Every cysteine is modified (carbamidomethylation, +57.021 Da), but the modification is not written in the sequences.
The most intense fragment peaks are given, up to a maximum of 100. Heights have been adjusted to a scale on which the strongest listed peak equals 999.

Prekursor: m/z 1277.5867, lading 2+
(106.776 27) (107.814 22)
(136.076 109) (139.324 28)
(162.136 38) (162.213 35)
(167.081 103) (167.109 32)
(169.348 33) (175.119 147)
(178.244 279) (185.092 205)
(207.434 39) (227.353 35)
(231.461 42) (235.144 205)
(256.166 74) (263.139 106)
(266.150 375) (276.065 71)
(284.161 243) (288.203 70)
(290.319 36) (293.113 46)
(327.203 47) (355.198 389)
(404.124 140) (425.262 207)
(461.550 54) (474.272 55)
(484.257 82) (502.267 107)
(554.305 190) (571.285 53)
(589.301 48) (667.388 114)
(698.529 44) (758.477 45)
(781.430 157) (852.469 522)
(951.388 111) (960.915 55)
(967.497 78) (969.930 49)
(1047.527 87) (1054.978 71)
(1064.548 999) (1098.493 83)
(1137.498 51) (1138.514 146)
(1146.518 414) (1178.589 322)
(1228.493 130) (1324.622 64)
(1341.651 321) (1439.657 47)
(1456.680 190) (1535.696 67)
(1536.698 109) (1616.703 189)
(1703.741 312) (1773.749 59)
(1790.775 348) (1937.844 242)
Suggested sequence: YVPSVAFSSCDYNPDANLEHLR
How sure: almost certain
Modified residues: only the fixed ones
Mass error: -0.2 ppm
Matched intensity: 78%
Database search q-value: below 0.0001
Source protein: 5'-nucleotidase SurE (surE, A0A1P8JMH6)
Taxon: Prevotella intermedia
Stretches of unproven order: Y1-V2, P3-A6
Assignments:
175.119  y1 +R
288.203  y2 +L
425.262  y3 +H
554.305  y4 +E
667.388  y5 +L
781.430  y6 +N
852.469  y7 +A
967.497  y8 +D
1064.548  y9 +P
1178.589  y10 +N
1341.651  y11 +Y
1456.680  y12 +D
1616.703  y13 +C
1703.741  y14 +S
1790.775  y15 +S
1937.844  y16 +F
1146.518  y20(2+)
263.139  b2 +YV
1098.493  b10
1773.749  b16
1047.527  y9-17
1324.622  y11-17
1439.657  y12-17
960.915  y16-17(2+)
235.144  a2
167.081  int(PS-18)
185.092  int(PS)
266.150  int(VPS-18)
276.065  int(CD)
284.161  int(VPS)
355.198  int(PSVA)
502.267  int(PSVAF)
589.301  int(PSVAFS)
136.076  Y immonium

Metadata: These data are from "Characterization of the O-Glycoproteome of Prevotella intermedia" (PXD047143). Organism(s): Prevotella intermedia ATCC 25611 = DSM 20706. Prevotella intermedia was fractionated into membrane, soluble, detergent-extracted inner membrane and outer membrane vesicle samples to characterise its O-glycoproteome. Some membrane and vesicle samples were partially deglycosylated with trifluoromethanesulfonic acid. Proteins were separated by SDS-PAGE into 12 gel segments, digested and analysed by LC-MS/MS. The sample was digested using trypsin. Tandem mass spectra were obtained on Orbitrap Fusion Lumos.